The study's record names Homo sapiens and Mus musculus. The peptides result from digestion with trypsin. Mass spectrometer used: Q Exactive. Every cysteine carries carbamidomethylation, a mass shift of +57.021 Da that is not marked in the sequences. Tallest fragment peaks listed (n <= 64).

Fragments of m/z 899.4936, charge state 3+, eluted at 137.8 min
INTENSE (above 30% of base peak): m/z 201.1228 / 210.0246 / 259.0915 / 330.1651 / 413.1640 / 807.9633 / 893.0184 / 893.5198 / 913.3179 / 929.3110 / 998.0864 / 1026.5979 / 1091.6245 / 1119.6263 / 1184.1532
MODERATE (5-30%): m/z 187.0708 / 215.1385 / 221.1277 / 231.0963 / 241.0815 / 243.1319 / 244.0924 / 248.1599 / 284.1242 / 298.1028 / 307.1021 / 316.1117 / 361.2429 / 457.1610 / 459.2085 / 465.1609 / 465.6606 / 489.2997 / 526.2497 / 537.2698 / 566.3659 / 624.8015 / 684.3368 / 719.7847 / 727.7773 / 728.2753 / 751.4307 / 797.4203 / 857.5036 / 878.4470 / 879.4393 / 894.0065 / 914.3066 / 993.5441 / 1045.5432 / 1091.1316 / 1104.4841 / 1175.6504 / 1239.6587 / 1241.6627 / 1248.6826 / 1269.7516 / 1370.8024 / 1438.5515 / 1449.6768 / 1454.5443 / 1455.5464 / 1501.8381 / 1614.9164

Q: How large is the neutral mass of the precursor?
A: Using (m/z − 1.00728) × 3, the mass is 2695.459 Da.

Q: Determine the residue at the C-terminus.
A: K (lysine).

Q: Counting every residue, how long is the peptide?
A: Peptide length = 25 residues.

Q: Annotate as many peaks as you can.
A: internal EG at 187.0708; b2 at 201.1228; internal IT at 215.1385; internal EE-CO at 231.0963; internal EE-H2O at 241.0815; internal LE at 243.1319; internal GEG at 244.0924; y2 at 248.1599; internal EE at 259.0915; internal EGP at 284.1242; internal EEG-H2O at 298.1028; internal EEG at 316.1117; b3 at 330.1651; y3 at 361.2429; b4 at 459.2085; y4 at 489.2997; y13 2+ at 751.4307; y14 2+ at 807.9633; y15 2+ at 857.5036; y16 2+ at 893.0184; y16 2+ 13C at 893.5198; y18 2+ at 998.0864; y19 2+ at 1026.5979; y20 2+ at 1091.1316; y20 2+ 13C at 1091.6245; y21 2+ at 1119.6263; y22-NH3 2+ at 1175.6504; y22 2+ at 1184.1532; y23-H2O 2+ at 1239.6587; y23 2+ at 1248.6826; y11 at 1269.7516; y12 at 1370.8024; y13 at 1501.8381; y14 at 1614.9164

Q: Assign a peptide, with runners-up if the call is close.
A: SLEEGEGPIAVIMTPTRELALQITK (99%)

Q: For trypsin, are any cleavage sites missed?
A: Number missed: 1, directly after R17.

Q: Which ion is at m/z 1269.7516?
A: Assignment for m/z 1269.7516: y11, i.e. the last 11 residues (PTRELALQITK), charge 1+.

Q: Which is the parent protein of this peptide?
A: Probable ATP-dependent RNA helicase DDX46 (DDX46, Q7L014, Homo sapiens), residues 439 to 463; the same sequence is also encoded elsewhere (other genes: 1).